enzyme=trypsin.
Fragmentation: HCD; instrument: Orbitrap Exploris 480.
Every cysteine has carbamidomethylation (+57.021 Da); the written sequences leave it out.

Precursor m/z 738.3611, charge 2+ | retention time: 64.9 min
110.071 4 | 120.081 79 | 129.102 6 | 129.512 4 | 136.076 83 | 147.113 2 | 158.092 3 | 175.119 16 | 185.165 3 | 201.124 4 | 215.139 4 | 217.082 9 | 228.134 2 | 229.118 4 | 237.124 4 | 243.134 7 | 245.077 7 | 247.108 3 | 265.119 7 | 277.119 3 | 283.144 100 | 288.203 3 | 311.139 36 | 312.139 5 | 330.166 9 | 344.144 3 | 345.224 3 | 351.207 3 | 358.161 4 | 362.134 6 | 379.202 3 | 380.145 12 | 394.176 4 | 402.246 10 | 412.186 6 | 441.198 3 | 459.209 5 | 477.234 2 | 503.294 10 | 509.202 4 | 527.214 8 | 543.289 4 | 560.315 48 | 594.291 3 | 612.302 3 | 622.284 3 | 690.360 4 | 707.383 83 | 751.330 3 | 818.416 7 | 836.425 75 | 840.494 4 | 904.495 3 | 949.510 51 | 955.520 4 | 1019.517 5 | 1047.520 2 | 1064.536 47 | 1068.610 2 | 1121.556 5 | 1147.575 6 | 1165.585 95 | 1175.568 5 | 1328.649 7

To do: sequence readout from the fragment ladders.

The precursor has m/z 738.3611 and charge 2+, which gives a neutral mass of 1474.708 Da.

In the y series, reading runs from the C-terminus and begins at water plus a proton (19.018):
y1 175.119: +156.101 = R
y2 288.203: +113.084 = L/I
y3 345.224: +57.021 = G
y4 402.246: +57.022 = G
y5 503.294: +101.048 = T
y6 560.315: +57.021 = G
y7 707.383: +147.068 = F
y8 836.425: +129.042 = E
y9 949.510: +113.085 = L/I
y10 1064.536: +115.026 = D
y11 1165.585: +101.049 = T
y12 1328.649: +163.064 = Y
End of the y ladder to MH+: 147.07 = F

b ladder from the N-terminus, baseline proton = 1.007:
b2 311.139: +310.132 = a mass that would fit F + Y
b3 412.186: +101.047 = T
b4 527.214: +115.028 = D

Calculated mass 1474.709 Da; matched peptide FYTDLEFGTGGLR. Telling L from I takes more than these masses.

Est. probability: 99%
Peaks accounted for:
a2 283.144
y11 1165.585
y7 707.383
immonium Y 136.076
immonium F 120.081
y8 836.425
y9 949.510
y6 560.315
y10 1064.536
b2 311.139
y1 175.119
internal-YTD 380.145
y4 402.246
y5 503.294
internal-TD 217.082
internal-TDL 330.166
b4 527.214
y8-H2O 818.416
internal-YT 265.119
y12 1328.649
internal-LE 243.134
b3 412.186
internal-YTD-H2O 362.134
y11-H2O 1147.575
internal-TDLE 459.209
internal-DL-CO 201.124
b4-H2O 509.202
y6-NH3 543.289
internal-DLE 358.161
b3-H2O 394.176
internal-LE-CO 215.139
y7-NH3 690.360
internal-DL 229.118
internal-YT-CO 237.124
b6-H2O 751.330
internal-YT-H2O 247.108
b5-H2O 622.284
y1-NH3 158.092
y2 288.203
internal-EF 277.119
y3 345.224
internal-GGL 228.134